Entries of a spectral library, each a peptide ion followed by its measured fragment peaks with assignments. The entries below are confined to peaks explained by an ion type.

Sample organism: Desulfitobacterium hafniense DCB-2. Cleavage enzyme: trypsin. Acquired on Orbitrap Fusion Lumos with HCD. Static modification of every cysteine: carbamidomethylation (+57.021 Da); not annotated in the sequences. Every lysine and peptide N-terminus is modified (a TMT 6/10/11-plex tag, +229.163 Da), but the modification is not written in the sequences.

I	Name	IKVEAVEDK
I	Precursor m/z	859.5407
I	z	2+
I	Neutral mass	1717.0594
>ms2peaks
230.1709/100 [intact tag]
315.2608/13 [a1]
343.2554/12 [b1]
376.2773/73 [y1]
491.3047/20 [y2]
620.3480/11 [y3]
672.5173/9 [a2]
700.5146/32 [b2]
719.4193/9 [y4]
771.5899/9 [a3]
790.4538/14 [y5]
799.5831/19 [b3]
900.6315/7 [a4]
919.4971/24 [y6]
928.6250/36 [b4]
971.6644/7 [a5]
999.6630/31 [b5]
1000.5547/7 [y7-H2O]
1018.5659/17 [y7]
1098.7319/30 [b6]
1227.7701/20 [b7]
1342.8008/49 [b8]
1375.8230/13 [y8]
Assignment confidence: confident